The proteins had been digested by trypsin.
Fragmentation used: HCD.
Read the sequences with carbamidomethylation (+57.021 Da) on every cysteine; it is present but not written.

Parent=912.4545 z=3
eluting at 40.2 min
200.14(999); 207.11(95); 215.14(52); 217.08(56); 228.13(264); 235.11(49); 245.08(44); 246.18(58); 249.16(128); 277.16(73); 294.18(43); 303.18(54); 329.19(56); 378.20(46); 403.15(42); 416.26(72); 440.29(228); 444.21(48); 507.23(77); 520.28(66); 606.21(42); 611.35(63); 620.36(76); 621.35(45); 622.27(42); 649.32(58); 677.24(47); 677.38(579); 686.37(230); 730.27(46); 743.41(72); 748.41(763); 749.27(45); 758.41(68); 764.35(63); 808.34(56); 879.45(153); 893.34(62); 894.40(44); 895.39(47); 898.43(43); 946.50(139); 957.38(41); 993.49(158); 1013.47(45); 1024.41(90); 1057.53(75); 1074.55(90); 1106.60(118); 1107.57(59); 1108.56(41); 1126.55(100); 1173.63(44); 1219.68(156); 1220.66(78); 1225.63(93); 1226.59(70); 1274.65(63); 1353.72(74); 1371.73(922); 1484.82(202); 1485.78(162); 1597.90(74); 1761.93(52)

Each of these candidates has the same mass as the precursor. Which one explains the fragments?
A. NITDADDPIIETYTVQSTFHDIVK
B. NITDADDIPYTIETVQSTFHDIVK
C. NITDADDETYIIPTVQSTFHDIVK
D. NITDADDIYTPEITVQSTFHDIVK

NITDADDETYIIPTVQSTFHDIVK (C). Matching the b and y ions to the spectrum gives 10 for A, 10 for B, 14 for C and 10 for D.

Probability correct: 99%
Interpreted peaks:
m/z 200.14: a2
m/z 215.14: int IT
m/z 217.08: int TD
m/z 228.13: b2
m/z 245.08: int DE
m/z 246.18: y2
m/z 249.16: int YI-CO
m/z 277.16: int YI
m/z 329.19: b3
m/z 378.20: int TYI
m/z 403.15: int TDAD
m/z 444.21: b4
m/z 611.35: y5
m/z 686.37: y12^2+
m/z 758.41: y6
m/z 946.50: y8
m/z 957.38: b9-H2O
m/z 1057.53: y9-NH3
m/z 1074.55: y9
m/z 1173.63: y10
m/z 1274.65: y11
m/z 1353.72: y12-H2O
m/z 1371.73: y12
m/z 1484.82: y13
m/z 1597.90: y14